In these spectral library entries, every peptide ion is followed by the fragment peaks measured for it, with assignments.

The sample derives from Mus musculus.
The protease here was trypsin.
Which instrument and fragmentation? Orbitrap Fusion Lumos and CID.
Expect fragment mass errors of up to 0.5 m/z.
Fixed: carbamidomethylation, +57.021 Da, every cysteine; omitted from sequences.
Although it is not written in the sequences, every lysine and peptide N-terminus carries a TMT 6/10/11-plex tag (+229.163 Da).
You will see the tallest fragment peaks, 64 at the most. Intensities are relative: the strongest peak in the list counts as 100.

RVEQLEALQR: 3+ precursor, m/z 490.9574
175.1,27 <y1>
193.7,7 <b1(2+)>
230.3,25
248.1,16
265.8,41
286.1,12 <y2-17>
293.7,17
303.1,12 <y2>
307.8,45 <b3(2+)>
322.2,22
323.2,6
357.7,16
363.3,16
371.8,35 <b4(2+)>
414.4,22
416.2,17 <y3>
419.9,12
428.3,21 <b5(2+)>
459.2,27
460.3,7
461.3,7
468.3,15 <b2-17>
469.3,7
470.3,15
475.5,9
479.0,25
485.2,39
487.3,8 <y4>
514.3,8
528.4,100 <b7(2+)>
530.2,8
537.6,7
565.8,11
570.8,8
571.6,13
572.3,13
585.0,90 <b8(2+)>
593.5,28
594.4,13
596.2,8
597.3,16 <b3-17>
598.3,13
602.2,9
614.4,9 <b3>
616.3,51 <y5>
617.3,10 <y5 13C>
635.0,19
645.3,10
649.0,84 <b9(2+)>
649.9,7
657.1,39
658.1,40
659.0,17
695.2,7
707.7,19
716.0,99
716.9,19
725.4,23 <b4-17>
729.4,21 <y6>
730.4,7 <y6 13C>
751.3,9
752.0,11
857.5,15 <y7>
1055.6,7 <b7>
Certainty: confident

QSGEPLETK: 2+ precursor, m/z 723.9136
230.1,9
330.2,5 <a1>
358.2,24 <b1>
376.3,11 <y1>
445.2,9 <b2>
477.3,28 <y2>
502.3,8 <b3>
603.3,16
606.3,12 <y3>
617.1,5
622.3,4
627.4,4
631.3,72 <b4>
632.4,10 <b4 13C>
640.4,3
644.7,3
645.7,4
646.9,3
650.0,3
660.1,5
661.2,4
665.8,4
669.7,8
670.5,6
675.3,6
681.5,3
684.0,3
691.9,12
692.9,8
694.8,3
700.4,3 <a5>
701.1,4
702.1,12
706.1,13
708.5,7
715.0,44 <precursor-18(2+)>
766.2,3
798.3,6
813.5,5 <a6>
816.5,100 <y5>
817.6,11 <y5 13C>
841.4,10 <b6>
859.5,3
942.5,5 <a7>
945.5,5 <y6>
970.5,26 <b7>
971.5,4 <b7 13C>
1002.7,16 <y7>
1027.6,3
1053.6,4 <b8-18>
1071.6,10 <b8>
1089.6,38 <y8>
1090.6,6 <y8 13C>
1200.7,4
1217.7,8
1270.7,3
1271.6,3
1272.6,4
1274.8,3
1288.7,44
1289.7,21
1290.7,12
1291.7,14
1292.8,15
Certainty: confident

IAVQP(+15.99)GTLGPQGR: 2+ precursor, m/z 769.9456
230.1,11
300.1,19
301.1,5
315.3,12 <a1>
343.3,29 <b1>
386.3,4 <a2>
399.4,8
414.3,41 <b2>
485.4,8 <a3>
486.2,4
497.3,6 <y5-17>
513.4,45 <b3>
514.3,16 <y5>
530.4,4
613.5,12 <a4>
627.4,6 <y6>
641.5,81 <b4>
642.4,8 <b4 13C>
711.3,10
712.3,7
720.2,7
728.4,7 <y7>
740.4,12
741.5,9
748.0,14
751.9,5
761.2,13 <precursor-18(2+)>
785.4,7 <y8>
798.7,6
827.3,5
868.5,44
869.5,35
870.6,6
881.5,6 <y9-17>
898.5,100 <y9>
899.5,12 <y9 13C>
911.6,6
912.6,12 <b7>
995.6,11
1004.7,30
1007.7,6 <b8-18>
1008.6,10 <y10-18 or b8-17>
1009.5,19 <y10-17>
1025.7,19 <b8>
1026.5,49 <y10>
1027.5,7 <y10 13C>
1082.7,15 <b9>
1125.7,38 <y11>
1126.6,6 <y11 13C>
1139.5,15
1140.5,24
1141.5,6
1196.7,82 <y12>
1197.7,13 <y12 13C>
1268.6,7
1307.8,4 <b11>
1309.8,18
1364.8,5 <b12>
1380.8,20
1381.8,23
1382.8,19
1383.8,10
1384.8,8
1439.7,7
Certainty: fairly confident

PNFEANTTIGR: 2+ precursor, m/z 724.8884
230.2,14
392.4,11
441.3,10 <b2>
456.3,8
493.4,9
497.5,10
535.0,17
543.9,9
560.4,12 <a3>
578.4,16
588.3,19 <b3>
597.0,100
598.1,9
646.6,8
652.3,26
658.5,9
661.1,24
671.5,13
680.5,8
685.4,11
688.6,8
689.4,20 <a4>
693.0,34
693.9,17
694.6,9
697.7,14
698.5,10
702.0,9
703.0,51
703.7,22
704.6,8
706.9,25
707.5,18
708.4,15
710.5,8
711.5,8
713.0,10
716.2,85 <precursor-18(2+)>
717.4,28 <b4>
732.5,25 <y7>
788.5,16 <b5>
861.5,16 <y8>
871.5,17
902.5,15 <b6>
992.6,17
993.6,48
994.5,44
1003.5,11 <b7>
1008.6,15 <y9>
1057.6,9
1086.6,13 <b8-18>
1104.6,18 <b8>
1122.6,10 <y10>
1192.7,15
1217.7,9 <b9>
1219.7,45
1220.7,10
1273.7,13
1274.7,18 <b10>
1290.7,69
1291.7,57
1292.7,35
1293.7,29
1294.7,31
Certainty: confident

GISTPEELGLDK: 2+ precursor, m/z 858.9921
287.2,8 <b1>
372.3,12 <a2>
376.3,60 <y1>
377.3,5 <y1 13C>
400.2,15 <b2>
487.3,19 <b3>
491.3,9 <y2>
544.4,9
560.4,12 <a4>
570.4,11 <b4-18>
588.4,38 <b4>
604.5,5 <y3>
661.4,24 <y4>
745.8,5
761.7,5
774.5,27 <y5>
778.1,5
780.4,9
786.5,5 <a6>
795.4,5
804.6,4
805.4,16
809.2,17
810.3,4
814.5,15 <b6>
822.6,6
827.1,8
828.2,5
832.0,10
833.0,6
834.9,5
837.1,30
841.1,28
844.0,4
850.1,15 <precursor-18(2+)>
885.5,5 <y6-18>
903.6,13 <y6>
910.6,4
925.6,6 <b7-18>
926.4,54
927.1,6
943.5,26 <b7>
944.4,6 <b7 13C>
994.4,4
1032.5,4 <y7>
1056.6,16 <b8>
1113.7,9 <b9>
1129.6,100 <y8>
1130.6,16 <y8 13C>
1226.7,14 <b10>
1230.7,13 <y9>
1317.7,32 <y10>
1318.7,5 <y10 13C>
1341.7,83 <b11>
1342.7,16 <b11 13C>
1359.7,6
1430.8,5 <y11>
1487.8,9
1488.8,6
1558.8,22
1559.9,24
1560.9,12
1561.9,16
1562.9,18
Certainty: confident

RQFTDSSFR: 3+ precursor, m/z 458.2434
175.1,8 <y1>
230.2,7
240.1,5
257.8,5
317.3,4
330.2,4
332.2,7
344.3,5
358.2,31 <a1>
359.4,9
367.6,9
375.2,29
376.3,6
381.7,5 <b4(2+)>
390.8,14
392.2,4
392.9,5
393.9,4
403.2,8
409.2,5 <y3>
417.3,6
421.8,5
426.2,10
426.9,6
428.4,7
429.3,7
430.3,18 <y7(2+) or b5-18(2+)>
435.2,11
436.4,4
437.3,11
438.6,5
439.4,100 <b5(2+)>
440.3,26
441.4,8
442.5,9
443.6,17
444.2,16
446.5,14
447.3,5
448.2,11
449.4,37
452.3,25 <precursor-18(3+)>
482.8,6 <b6(2+)>
485.0,4
496.2,46 <y4>
497.3,20 <y4 13C>
511.2,4
512.3,5
517.4,12 <b7-18(2+)>
526.4,25 <b7(2+)>
528.3,5
537.5,4
538.5,4
539.8,7
586.0,23
590.6,7
593.4,5
599.9,24 <b8(2+)>
608.1,23
609.0,28
611.3,18 <y5>
644.3,5 <b3-17>
712.3,8 <y6>
737.4,11
Certainty: confident